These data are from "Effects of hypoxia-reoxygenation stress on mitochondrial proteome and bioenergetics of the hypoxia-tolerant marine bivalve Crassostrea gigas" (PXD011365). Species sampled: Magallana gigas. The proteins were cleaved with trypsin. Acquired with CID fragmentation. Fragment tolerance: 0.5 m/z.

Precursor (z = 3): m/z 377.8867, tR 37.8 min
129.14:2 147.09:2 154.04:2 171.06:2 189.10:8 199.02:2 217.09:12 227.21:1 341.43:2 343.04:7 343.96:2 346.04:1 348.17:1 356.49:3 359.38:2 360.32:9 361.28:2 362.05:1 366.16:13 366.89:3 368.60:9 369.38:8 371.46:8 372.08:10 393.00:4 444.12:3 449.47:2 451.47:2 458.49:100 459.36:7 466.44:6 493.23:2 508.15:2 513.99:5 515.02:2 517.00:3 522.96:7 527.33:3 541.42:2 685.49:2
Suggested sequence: SEMVTIKPVK
How sure: 99%
Runners-up: -
Modified residues: none; Theoretical neutral mass: 1130.6369 Da; Error: +1.2 ppm; Share of listed intensity explained: 54%; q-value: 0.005; Neutral mass: 1130.638 Da
Annotated peaks:
- y7(2+), 393.00
- y8(2+), 458.49
- y9(2+), 522.96
- b2, 217.09
- a2, 189.10
- precursor-H2O(3+), 372.08